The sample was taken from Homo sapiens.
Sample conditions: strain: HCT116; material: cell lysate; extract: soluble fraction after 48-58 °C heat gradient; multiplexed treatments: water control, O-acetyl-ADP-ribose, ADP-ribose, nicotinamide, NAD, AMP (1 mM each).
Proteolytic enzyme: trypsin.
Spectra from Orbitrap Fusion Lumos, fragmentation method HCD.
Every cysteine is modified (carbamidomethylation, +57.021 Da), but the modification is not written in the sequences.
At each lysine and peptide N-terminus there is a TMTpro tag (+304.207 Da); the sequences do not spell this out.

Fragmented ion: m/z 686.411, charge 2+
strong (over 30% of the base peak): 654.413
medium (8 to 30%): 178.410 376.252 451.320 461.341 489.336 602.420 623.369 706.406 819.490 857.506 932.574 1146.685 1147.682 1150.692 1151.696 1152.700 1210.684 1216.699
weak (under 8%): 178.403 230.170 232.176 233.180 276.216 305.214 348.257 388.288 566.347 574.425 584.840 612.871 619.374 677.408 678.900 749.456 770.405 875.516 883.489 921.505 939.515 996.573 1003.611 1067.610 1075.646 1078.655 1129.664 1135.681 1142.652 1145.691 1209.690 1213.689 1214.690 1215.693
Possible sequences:
* AILM[+15.9949]GDK [95%]
* ALLM[+15.9949]GDK [5%]
Chemical formula: C48[13C]14H108N10[15N]4O17S
Calculated monoisotopic mass: 1370.8089 Da
Observed mass: 1370.807 Da
Residues whose order the peaks leave open: none
Fragment assignments under the best match: {"y(1)": 451.320, "y(2)": 566.347, "y(3)": 623.369, "y(4)": 770.405, "y(5)": 883.489, "y(6)": 996.573, "b(1)": 376.252, "b(2)": 489.336, "b(3)": 602.420, "b(4)": 749.456, "b(6)": 921.505, "y(4)-CH4SO": 706.406, "y(5)-CH4SO": 819.490, "y(6)-CH4SO": 932.574, "b(6)-CH4SO": 857.506, "a(1)": 348.257, "a(2)": 461.341, "a(3)": 574.425, "prec-CH4SO²⁺": 654.413, "prec-H2O²⁺": 677.408, "tag ion": 305.214}